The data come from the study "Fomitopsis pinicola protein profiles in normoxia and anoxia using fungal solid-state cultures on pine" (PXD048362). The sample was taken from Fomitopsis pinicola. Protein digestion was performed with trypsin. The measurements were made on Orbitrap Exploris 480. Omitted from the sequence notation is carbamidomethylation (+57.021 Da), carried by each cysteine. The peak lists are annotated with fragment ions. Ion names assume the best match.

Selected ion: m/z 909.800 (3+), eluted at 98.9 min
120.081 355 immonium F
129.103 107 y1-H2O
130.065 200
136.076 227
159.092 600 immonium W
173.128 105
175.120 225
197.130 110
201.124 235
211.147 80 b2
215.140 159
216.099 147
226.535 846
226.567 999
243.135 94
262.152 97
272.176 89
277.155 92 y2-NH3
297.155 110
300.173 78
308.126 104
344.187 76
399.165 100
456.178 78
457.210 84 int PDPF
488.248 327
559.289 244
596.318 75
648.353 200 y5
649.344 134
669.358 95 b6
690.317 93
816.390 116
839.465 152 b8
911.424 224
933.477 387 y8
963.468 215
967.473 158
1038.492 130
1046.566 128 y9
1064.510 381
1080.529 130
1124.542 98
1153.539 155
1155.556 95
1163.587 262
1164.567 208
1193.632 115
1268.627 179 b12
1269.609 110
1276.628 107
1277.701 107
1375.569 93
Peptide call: IPDPFVGLQEGDVQWIGEVPWAFK
Certainty: fairly high, 90%
Competing matches: none
PTMs: none
Monoisotopic mass: 2726.3744 Da
Share of listed intensity explained: 24%
Backbone bonds with an ion: 7 of 23
Protein match: Beta-mannosidase B (FOMPIDRAFT_49536, S8EJV5)